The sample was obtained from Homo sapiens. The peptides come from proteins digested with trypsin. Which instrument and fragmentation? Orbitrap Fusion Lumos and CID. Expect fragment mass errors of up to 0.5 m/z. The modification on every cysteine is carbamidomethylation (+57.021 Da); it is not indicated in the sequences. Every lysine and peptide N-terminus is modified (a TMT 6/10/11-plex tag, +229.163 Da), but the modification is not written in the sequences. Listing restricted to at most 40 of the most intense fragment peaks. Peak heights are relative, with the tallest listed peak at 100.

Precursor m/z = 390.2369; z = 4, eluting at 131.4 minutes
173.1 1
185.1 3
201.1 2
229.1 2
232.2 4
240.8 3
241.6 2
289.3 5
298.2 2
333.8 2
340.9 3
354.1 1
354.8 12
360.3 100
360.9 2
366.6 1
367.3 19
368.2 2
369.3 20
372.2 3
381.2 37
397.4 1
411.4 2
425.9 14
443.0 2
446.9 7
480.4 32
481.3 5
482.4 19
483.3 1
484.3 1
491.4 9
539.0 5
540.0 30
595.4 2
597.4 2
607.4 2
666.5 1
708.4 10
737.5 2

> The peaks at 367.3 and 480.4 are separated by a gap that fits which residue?
The separation is 113.1, consistent with leucine or isoleucine (L/I) at residue mass 113.1.

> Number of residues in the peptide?
12 residues long.

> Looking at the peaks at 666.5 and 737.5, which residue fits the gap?
The gap comes to 71.0. The residue that fits is alanine (A), residue mass 71.0.

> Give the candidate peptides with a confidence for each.
HLPMIAALLHGR, probability 99%

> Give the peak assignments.
ion	m/z
y3^2+	185.1
y2	232.2
b2^2+	240.8
b3^2+	289.3
y6^2+	333.8
b4^2+	354.8
y10^3+	360.3
b1	367.3
b1 isotope	368.2
y3 or y7^2+	369.3
b5^2+	411.4
y8^2+	425.9
b6^2+	446.9
b2	480.4
b2 isotope	481.3
y4 or b7^2+	482.4
y9^2+	491.4
b8^2+	539.0
y10^2+	540.0
y6	666.5
b4	708.4
y7	737.5

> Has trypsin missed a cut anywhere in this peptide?
Count: 0.